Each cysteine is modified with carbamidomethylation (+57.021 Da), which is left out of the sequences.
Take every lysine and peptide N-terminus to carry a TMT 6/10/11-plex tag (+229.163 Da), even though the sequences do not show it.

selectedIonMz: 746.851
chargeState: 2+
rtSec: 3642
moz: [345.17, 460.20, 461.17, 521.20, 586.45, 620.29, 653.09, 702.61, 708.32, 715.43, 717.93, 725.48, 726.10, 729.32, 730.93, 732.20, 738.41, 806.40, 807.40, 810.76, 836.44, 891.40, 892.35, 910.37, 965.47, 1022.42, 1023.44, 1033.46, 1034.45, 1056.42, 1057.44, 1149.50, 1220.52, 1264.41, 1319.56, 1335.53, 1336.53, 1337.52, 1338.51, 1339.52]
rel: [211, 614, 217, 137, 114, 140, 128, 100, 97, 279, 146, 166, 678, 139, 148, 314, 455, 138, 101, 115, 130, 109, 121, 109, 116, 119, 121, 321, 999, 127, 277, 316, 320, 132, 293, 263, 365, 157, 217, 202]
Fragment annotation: 1033.46 is y9 | 345.17 is b1 | 460.20 is b2 | 1056.42 is b8 | 891.40 is b7-H2O | 461.17 is b2 isotope
Potential peptides:
1) DDGSSMSFYVR (45%)
2) none of these (55%)

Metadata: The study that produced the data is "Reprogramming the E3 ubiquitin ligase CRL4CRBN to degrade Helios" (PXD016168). organism=Homo sapiens. Sample conditions: run type: fraction series; strain: Jurkat; material: cells; health: T-cell acute lymphoblastic leukemia cell line; time: 4 hours; tmt channels: vehicle (DMSO) x3, ALV1 1 µM, ALV2 1 µM; fraction: 5. Proteins were subjected to digestion with trypsin. For these measurements the instrument was Orbitrap Fusion Lumos and fragmentation was done by CID. Fragment m/z values are accurate only to about 0.5.